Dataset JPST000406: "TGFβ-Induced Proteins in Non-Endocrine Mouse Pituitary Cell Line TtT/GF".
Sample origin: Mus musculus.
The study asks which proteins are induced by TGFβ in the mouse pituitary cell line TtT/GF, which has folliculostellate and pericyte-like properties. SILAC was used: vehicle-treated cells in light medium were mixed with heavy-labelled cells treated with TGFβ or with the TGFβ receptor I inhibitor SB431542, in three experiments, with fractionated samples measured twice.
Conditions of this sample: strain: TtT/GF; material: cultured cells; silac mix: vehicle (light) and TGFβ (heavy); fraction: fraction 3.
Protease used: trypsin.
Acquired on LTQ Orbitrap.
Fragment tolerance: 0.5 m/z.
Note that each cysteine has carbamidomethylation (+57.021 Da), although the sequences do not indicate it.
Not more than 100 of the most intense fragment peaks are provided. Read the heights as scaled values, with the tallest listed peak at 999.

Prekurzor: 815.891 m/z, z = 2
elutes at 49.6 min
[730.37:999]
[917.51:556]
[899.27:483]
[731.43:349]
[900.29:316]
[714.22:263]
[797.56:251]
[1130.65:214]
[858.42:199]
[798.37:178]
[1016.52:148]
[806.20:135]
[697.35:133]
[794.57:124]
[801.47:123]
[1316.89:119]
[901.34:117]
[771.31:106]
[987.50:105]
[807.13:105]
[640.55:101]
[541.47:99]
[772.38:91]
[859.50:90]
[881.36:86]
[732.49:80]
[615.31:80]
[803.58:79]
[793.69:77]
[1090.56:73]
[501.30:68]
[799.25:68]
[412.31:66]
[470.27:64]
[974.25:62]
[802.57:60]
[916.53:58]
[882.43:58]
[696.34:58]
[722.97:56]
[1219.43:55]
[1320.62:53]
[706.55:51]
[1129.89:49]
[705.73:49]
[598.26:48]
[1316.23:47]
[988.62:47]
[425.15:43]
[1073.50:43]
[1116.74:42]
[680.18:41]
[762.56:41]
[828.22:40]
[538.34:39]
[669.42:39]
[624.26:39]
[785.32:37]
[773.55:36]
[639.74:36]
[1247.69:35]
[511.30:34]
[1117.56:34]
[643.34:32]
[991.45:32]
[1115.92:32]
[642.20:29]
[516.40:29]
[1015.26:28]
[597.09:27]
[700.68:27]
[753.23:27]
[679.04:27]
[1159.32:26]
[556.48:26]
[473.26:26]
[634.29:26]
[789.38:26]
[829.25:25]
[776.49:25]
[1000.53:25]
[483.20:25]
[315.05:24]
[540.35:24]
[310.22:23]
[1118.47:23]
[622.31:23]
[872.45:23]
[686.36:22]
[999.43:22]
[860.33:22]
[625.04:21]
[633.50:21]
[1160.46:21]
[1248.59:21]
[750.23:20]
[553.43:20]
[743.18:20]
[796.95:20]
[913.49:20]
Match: ADQWNVNYVETSAK[+6.0201], probability 99%
Modifications: a heavy SILAC label on K14 | Molecular formula: C65[13C]6H105N19O25 | Calculated monoisotopic mass: 1629.7730 Da | Backbone bonds with an ion: 9 of 13 | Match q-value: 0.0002 | Source protein: Ras-related protein Ral-A (Rala, P63321) | Protein positions: 146-159 | Neutral mass: 1629.767 Da | Residues the ladder does not order: A1-Q3, S12-K14
Fragment annotation:
  917.51 y8
  714.22 b6
  1130.65 y10
  1016.52 y9
  697.35 b6-NH3
  1316.89 y11
  640.55 y6
  541.47 y5
  615.31 b5
  803.58 y7
  1090.56 b9
  501.30 b4
  412.31 y4
  696.34 b6-H2O
  1320.62 b11
  598.26 b5-NH3
  1073.50 b9-NH3
  991.45 b8
  473.26 a4
  483.20 b4-H2O
  315.05 b3
  686.36 a6